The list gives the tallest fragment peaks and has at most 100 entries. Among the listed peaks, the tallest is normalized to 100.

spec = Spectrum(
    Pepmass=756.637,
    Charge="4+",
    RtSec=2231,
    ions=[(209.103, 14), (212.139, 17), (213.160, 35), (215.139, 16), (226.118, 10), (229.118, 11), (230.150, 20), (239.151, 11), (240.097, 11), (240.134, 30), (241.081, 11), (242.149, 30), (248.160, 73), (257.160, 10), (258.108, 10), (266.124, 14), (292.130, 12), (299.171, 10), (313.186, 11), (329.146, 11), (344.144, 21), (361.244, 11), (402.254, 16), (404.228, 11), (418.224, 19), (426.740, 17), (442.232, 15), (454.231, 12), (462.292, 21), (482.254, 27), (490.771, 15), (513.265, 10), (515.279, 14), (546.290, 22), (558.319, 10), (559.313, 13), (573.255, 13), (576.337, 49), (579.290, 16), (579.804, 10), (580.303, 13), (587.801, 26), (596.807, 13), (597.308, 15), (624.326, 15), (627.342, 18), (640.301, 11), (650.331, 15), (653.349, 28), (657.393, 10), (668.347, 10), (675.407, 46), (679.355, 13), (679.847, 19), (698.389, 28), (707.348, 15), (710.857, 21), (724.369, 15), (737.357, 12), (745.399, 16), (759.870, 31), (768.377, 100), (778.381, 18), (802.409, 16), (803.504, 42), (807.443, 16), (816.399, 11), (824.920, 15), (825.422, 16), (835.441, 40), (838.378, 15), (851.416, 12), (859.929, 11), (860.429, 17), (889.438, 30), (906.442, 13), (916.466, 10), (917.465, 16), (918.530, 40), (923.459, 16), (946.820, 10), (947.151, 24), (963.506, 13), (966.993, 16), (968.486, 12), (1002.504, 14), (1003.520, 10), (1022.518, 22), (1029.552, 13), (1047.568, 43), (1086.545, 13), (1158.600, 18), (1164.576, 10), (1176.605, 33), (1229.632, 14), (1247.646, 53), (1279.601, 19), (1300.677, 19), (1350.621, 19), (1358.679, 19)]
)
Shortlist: {"(cam)-KALQEAHQQTLDDLQAEEDKVNTLTK": "probable"}
Calculated monoisotopic mass: 3022.5207 Da | Share of listed intensity explained: 75% | Cleavages seen: 22 of 25 | Measured neutral mass: 3022.519 Da
Peak assignments: AH internal at 209.10, TL internal at 215.14, LD internal at 229.12, y(2)-H2O at 230.15, b(2)-H2O at 239.15, QE-H2O internal at 240.10, b(2)-NH3 at 240.13, LQ internal at 242.15, y(2) at 248.16, b(2) at 257.16, QE internal at 258.11, HQ internal at 266.12, ALQ internal at 313.19, QEA internal at 329.15, LDD internal at 344.14, y(3) at 361.24, y(7)²⁺ at 402.25, b(7)²⁺ at 418.22, ALQE internal at 442.23, y(4) at 462.29, b(8)²⁺ at 482.25, y(9)-H2O²⁺ at 515.28, b(9)²⁺ at 546.29, y(5)-H2O at 558.32, y(5)-NH3 at 559.31, y(5) at 576.34, y(10)-H2O²⁺ at 579.80, y(10)-NH3²⁺ at 580.30, b(10)-H2O²⁺ at 587.80, b(10)²⁺ at 596.81, b(10)²⁺ M+1 at 597.31, y(11)²⁺ at 624.33, b(5) at 627.34, b(11)²⁺ at 653.35, y(6)-H2O at 657.39, y(6) at 675.41, y(12)-H2O²⁺ at 679.36, y(12)-NH3²⁺ at 679.85, b(6) at 698.39, b(12)²⁺ at 710.86, b(13)-NH3²⁺ at 759.87, b(13)²⁺ at 768.38, y(14)²⁺ at 802.41, y(7) at 803.50, a(7) at 807.44, b(14)-NH3²⁺ at 816.40, b(14)²⁺ at 824.92, b(14)²⁺ M+1 at 825.42, b(7) at 835.44, y(15)-NH3²⁺ at 851.42, y(15)²⁺ at 859.93, y(15)²⁺ M+1 at 860.43, y(16)²⁺ at 916.47, y(8) at 918.53, y(25)³⁺ at 946.82, y(25)³⁺ M+1 at 947.15, b(8) at 963.51, y(17)²⁺ at 966.99, y(18)-NH3²⁺ at 1022.52, y(9)-H2O at 1029.55, y(9) at 1047.57, y(19)-NH3²⁺ at 1086.55, y(10)-H2O at 1158.60, y(10) at 1176.61, y(11)-H2O at 1229.63, y(11) at 1247.65, y(12)-NH3 at 1358.68

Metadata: Experimental condition: genotype: wild type. Enzyme: trypsin. Dissociation method: HCD.